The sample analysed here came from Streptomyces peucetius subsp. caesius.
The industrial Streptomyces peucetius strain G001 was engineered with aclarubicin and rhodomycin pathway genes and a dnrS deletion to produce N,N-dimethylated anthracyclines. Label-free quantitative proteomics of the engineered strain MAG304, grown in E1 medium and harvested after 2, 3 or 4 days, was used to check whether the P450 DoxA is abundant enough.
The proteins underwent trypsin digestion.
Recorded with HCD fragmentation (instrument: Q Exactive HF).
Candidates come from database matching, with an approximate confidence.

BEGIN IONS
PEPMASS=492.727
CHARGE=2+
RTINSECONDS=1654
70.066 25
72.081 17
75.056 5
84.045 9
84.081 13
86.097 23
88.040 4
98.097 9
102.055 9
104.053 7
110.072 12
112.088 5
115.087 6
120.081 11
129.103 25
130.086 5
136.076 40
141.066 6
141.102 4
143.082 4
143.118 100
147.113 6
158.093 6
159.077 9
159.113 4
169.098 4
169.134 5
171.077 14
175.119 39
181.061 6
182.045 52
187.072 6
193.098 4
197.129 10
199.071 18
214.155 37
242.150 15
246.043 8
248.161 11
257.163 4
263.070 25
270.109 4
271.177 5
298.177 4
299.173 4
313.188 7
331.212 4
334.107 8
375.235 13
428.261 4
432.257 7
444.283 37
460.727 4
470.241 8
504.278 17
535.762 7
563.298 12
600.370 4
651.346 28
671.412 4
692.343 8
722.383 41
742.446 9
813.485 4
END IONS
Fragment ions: 175.12 -> y1, 375.24 -> y3, 504.28 -> y4, 651.35 -> y5, 722.38 -> y6, 263.07 -> b2, 334.11 -> b3, 158.09 -> y1-17, 257.16 -> y2-17, 199.07 -> b2-64, 270.11 -> b3-64, 88.04 -> a1, 460.73 -> precursor-64^2, 72.08 -> V immonium, 84.05 -> E-18 immonium, 102.06 -> E immonium, 104.05 -> M immonium, 112.09 -> R-17 immonium, 120.08 -> F immonium
Candidates:
1. DM[Oxidation]AFETVR [almost certain]
PTMs: oxidation on M2
Molecular formula: C41H65N11O15S
Theoretical neutral mass: 983.4382 Da
Intensity explained: 31%
Bond coverage: 5 of 7
Organism: Streptomyces peucetius
Neutral mass: 983.439 Da